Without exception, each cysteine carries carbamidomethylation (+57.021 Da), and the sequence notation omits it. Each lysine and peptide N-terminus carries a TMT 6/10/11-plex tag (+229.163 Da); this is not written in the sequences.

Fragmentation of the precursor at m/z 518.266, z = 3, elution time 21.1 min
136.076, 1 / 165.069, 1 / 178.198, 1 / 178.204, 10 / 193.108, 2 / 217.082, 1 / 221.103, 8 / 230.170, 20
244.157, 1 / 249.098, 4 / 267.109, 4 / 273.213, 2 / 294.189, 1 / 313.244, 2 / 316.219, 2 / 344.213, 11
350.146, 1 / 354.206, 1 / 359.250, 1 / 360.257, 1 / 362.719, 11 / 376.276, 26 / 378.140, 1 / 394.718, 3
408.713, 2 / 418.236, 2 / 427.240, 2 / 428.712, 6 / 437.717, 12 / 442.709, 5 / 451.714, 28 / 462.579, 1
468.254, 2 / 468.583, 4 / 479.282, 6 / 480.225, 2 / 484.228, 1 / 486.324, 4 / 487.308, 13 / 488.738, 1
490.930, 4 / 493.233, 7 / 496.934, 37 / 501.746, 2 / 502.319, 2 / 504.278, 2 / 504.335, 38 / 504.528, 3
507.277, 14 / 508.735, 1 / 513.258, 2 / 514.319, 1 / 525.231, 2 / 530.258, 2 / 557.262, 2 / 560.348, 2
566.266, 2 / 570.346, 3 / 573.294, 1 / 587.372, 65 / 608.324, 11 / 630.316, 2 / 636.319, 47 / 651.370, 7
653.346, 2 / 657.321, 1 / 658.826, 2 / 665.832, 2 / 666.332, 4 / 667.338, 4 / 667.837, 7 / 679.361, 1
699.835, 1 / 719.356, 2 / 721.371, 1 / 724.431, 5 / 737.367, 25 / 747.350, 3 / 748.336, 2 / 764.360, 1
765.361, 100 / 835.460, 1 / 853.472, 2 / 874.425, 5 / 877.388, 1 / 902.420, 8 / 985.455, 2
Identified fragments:
376.276	y1
504.335	y2
651.370	y3
394.718	y4²⁺
344.213	b1
507.277	b2
636.319	b3
765.361	b4
902.420	b5
451.714	b5²⁺
525.231	b6²⁺
359.250	y1-NH3
486.324	y2-H2O
487.308	y2-NH3
244.157	y2-NH3²⁺
587.372	y3-CH4SO
724.431	y4-CH4SO
362.719	y4-CH4SO²⁺
853.472	y5-CH4SO
747.350	b4-H2O
748.336	b4-NH3
442.709	b5-H2O²⁺
985.455	b6-CH4SO
316.219	a1
479.282	a2
608.324	a3
737.367	a4
874.425	a5
496.934	parent-CH4SO³⁺
249.098	internal EH-H2O
267.109	internal EH
136.076	Imm-Y
230.170	intact tag
Potential peptides: {"NYEEHM[Oxidation]QK": "99%"}
Modified residues: oxidation on M6
Molecular formula: C61[13C]8H107N15[15N]2O21S
Calculated mass: 1551.7757 Da
Intensity explained: 79%
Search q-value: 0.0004
Protein: Small ribosomal subunit protein uS15m (Mrps15, Q9DC71)
Protein positions: 139-146

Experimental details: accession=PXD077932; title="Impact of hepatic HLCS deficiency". Sampled organism(s): Mus musculus. Proteins were digested with trypsin. Acquired on Orbitrap Fusion Lumos with HCD.